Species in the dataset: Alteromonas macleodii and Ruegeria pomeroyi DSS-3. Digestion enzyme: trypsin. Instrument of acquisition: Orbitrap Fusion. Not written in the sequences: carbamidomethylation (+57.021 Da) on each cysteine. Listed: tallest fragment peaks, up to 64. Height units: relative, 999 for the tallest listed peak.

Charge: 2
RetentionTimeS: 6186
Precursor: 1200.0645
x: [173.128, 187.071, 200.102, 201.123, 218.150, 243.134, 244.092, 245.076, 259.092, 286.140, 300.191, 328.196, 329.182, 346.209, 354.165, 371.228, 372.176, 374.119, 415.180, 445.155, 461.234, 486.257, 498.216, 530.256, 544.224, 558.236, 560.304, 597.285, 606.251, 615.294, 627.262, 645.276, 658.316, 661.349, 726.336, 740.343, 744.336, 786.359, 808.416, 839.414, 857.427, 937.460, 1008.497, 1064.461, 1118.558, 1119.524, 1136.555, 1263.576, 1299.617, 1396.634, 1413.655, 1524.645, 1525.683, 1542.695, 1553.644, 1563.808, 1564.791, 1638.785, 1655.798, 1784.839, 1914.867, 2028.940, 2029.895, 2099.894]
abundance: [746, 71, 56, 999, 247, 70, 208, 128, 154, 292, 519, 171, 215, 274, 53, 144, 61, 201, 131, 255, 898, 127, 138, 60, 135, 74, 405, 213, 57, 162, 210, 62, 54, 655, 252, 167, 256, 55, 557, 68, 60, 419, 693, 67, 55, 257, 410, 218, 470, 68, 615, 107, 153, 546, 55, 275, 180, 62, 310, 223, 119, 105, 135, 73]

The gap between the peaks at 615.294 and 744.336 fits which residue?
Spacing 129.042 -> glutamate (E), residue mass 129.043.

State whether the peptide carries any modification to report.
No, there is none to report.

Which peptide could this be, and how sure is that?
TVVADEELENYQAEFTVDQAK (prob. 0.99)

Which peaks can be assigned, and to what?
- a2, 173.128
- AD internal, 187.071
- QA internal, 200.102
- b2, 201.123
- y2, 218.150
- EL internal, 243.134
- EN internal, 244.092
- DE internal, 245.076
- EE internal, 259.092
- VAD internal, 286.140
- b3, 300.191
- y3-H2O, 328.196
- y3-NH3, 329.182
- y3, 346.209
- EEL-H2O internal, 354.165
- b4, 371.228
- EEL internal, 372.176
- DEE internal, 374.119
- VADE internal, 415.180
- ADEE internal, 445.155
- y4, 461.234
- b5, 486.257
- y5, 560.304
- b6-H2O, 597.285
- b6, 615.294
- y6, 661.349
- b7-H2O, 726.336
- b7, 744.336
- y7, 808.416
- b8-H2O, 839.414
- b8, 857.427
- y8, 937.460
- y9, 1008.497
- y10-H2O, 1118.558
- y10-NH3, 1119.524
- y10, 1136.555
- b11, 1263.576
- y11, 1299.617
- y12-NH3, 1396.634
- y12, 1413.655
- y13-NH3, 1525.683
- y13, 1542.695
- y14-NH3, 1638.785
- y14, 1655.798
- y15, 1784.839

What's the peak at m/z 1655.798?
m/z 1655.798, ion y14, the last 14 residues (LENYQAEFTVDQAK), charge 1+.